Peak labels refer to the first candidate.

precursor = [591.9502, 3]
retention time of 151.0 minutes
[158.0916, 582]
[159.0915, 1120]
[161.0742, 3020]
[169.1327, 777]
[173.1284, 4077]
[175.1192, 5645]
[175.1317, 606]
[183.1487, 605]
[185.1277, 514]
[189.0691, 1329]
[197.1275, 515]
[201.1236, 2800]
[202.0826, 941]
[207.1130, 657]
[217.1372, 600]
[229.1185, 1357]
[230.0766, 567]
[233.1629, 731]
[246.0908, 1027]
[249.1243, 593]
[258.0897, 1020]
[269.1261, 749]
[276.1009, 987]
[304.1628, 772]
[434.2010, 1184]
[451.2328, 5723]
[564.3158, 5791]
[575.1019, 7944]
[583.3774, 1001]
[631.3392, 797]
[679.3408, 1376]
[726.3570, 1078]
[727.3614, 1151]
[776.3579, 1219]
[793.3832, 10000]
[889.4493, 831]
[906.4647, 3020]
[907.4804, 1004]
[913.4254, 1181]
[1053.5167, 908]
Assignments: y1 +R 175.12, y2 +E 304.16, y3 +F 451.23, y4 +I 564.32, y5 +D 679.34, y6 +N 793.38, y7 +I 906.46, b2 +GM 189.07, b3 +S 276.10, y1-NH3 158.09, y3-NH3 434.20, y6-NH3 776.36, y7-NH3 889.45, b3-H2O 258.09, a2 161.07, int(SI-CO) 173.13, int(SI) 201.12, int(NS) 202.08, int(DI) 229.12, int(ND) 230.08, int(MN) 246.09
Sequence: GMSIMNSFINDIFER (prob. 99%)
Mods: none
Theoretical neutral mass: 1772.8226 Da
Error: +3.5 ppm
Explained intensity: 70%
Cleavages seen: 9 of 14
Precursor neutral mass: 1772.829 Da
Stretches of unproven order: G1-M2, I4-F8

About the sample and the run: Sample details: organism: Thalassiosira pseudonana; strain: CCMP1335; material: whole cells; treatment: cobalt added (no zinc); time: log phase; medium: EDTA-buffered trace metal seawater medium. For digestion, trypsin was used. Instrument of acquisition: Q Exactive.